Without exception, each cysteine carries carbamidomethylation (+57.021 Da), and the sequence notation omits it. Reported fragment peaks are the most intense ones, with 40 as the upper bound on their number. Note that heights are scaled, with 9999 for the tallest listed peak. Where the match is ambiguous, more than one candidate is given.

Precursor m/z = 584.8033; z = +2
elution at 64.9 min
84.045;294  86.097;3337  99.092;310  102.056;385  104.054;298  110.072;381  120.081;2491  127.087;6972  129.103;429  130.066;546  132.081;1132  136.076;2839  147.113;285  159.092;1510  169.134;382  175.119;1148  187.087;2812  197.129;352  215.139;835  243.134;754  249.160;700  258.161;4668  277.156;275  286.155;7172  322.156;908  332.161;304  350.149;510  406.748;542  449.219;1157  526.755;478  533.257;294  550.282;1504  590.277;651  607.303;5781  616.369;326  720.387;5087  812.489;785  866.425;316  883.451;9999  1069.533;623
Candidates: {"VWYLGPMFR": "firm, 99%"}
PTMs: none
Calculated mass: 1167.5899 Da
Matched intensity: 74%
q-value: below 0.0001
Measured neutral mass: 1167.592 Da
Residues the ladder does not order: P6-F8
Annotation:
ion	m/z
Imm-L/I	86.097
Imm-M	104.054
Imm-F	120.081
Imm-Y	136.076
Imm-W	159.092
y1+	175.119
internal YL-CO	249.160
a2+	258.161
internal YL	277.156
b2+	286.155
internal WY-CO	322.156
internal WY	350.149
b3+	449.219
y8-NH3++	526.755
y4-NH3+	533.257
y4+	550.282
y5-NH3+	590.277
y5+	607.303
y6+	720.387
y7-NH3+	866.425
y7+	883.451
y8+	1069.533

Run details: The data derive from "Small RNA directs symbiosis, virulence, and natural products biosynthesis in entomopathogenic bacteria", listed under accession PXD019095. The specimen is from Photorhabdus laumondii. Cell pellets lysed in deoxycholate buffer, reduced with TCEP, alkylated with chloroacetamide, trypsin digested, desalted on C18 spin columns; nanoLC C18 30 min gradient on Q Exactive Plus, label-free quantification. Proteins were proteolysed with trypsin.